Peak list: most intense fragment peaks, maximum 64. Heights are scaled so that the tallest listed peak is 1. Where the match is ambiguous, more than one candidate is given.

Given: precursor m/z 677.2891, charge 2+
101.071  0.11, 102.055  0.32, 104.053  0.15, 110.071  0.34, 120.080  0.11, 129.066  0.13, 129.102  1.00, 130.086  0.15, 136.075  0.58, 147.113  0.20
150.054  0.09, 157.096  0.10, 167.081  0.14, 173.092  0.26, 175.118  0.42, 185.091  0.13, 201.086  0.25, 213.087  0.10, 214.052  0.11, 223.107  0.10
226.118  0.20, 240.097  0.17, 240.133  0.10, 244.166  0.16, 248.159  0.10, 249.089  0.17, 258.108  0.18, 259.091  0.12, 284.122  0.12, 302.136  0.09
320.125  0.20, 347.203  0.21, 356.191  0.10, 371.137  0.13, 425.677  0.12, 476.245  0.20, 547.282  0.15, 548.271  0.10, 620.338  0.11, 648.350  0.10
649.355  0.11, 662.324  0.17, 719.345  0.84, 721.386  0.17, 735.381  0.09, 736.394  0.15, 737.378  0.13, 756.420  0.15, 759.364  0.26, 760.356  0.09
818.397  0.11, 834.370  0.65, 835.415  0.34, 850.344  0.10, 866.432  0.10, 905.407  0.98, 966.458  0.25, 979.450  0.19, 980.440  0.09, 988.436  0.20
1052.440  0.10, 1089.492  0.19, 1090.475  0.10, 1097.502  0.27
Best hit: AETM[+15.9949]ADGWETAR
Confidence: secure, 99%
Molecular formula: C55H84N16O22S
Calculated monoisotopic mass: 1352.5667 Da
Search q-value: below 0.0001
Neutral mass: 1352.564 Da
Stretches of unproven order: A1-E2, T10-A11
Ion assignments: 102.055 [Imm-E]; 104.053 [Imm-M]; 173.092 [a2]; 175.118 [y1]; 201.086 [b2]; 284.122 [b3-H2O]; 302.136 [b3]; 320.125 [int(TM[+15.9949]A)]; 347.203 [y3]; 476.245 [y4]; 662.324 [y5]; 719.345 [y6]; 834.370 [y7]; 905.407 [y8]; 1052.440 [y9]; 1089.492 [y10-CH4SO]

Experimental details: Sampled organism(s): Mytilus edulis. Sample details: material: digestive gland mitochondria; extract: phosphoprotein enrichment; treatment: hypoxia-reoxygenation (10 min anoxia, 15 min reoxygenation). Digest: trypsin. Instrument: Q Exactive.